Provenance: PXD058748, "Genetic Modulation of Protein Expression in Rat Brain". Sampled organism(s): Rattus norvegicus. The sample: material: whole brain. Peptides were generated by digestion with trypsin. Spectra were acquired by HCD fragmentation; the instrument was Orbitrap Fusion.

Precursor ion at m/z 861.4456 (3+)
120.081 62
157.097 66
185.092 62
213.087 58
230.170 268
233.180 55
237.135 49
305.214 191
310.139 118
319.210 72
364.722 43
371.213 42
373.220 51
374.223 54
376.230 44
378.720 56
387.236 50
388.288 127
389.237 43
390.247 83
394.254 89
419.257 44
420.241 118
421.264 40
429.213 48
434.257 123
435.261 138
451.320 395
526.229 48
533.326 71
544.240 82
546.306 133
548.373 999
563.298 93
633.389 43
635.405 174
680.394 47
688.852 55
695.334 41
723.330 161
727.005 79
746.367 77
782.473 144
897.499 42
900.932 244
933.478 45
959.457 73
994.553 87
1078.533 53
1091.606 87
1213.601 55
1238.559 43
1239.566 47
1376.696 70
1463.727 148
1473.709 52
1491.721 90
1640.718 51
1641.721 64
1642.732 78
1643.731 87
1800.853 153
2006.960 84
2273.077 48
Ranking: {"(tmtpro)-EEC(cam)PRPMSISPPDFSPK(tmtpro)": "very high"}
Monoisotopic mass: 2581.3166 Da; Cleavages seen: 10 of 16
Fragment assignments:
451.320 y1+
548.373 y2+
635.405 y3+
782.473 y4+
897.499 y5+
994.553 y6+
1091.606 y7+
546.306 y7++
434.257 b1+
563.298 b2+
723.330 b3+
1491.721 b10+
746.367 b10++
1800.853 b13+
900.932 b13++
959.457 b5-NH3+
1473.709 b10-H2O+
695.334 a3+
1463.727 a10+
157.097 internal SP-CO
185.092 internal SP
213.087 internal PD
310.139 internal PPD
544.240 internal PPDFS
120.081 imm(F)
305.214 tag ion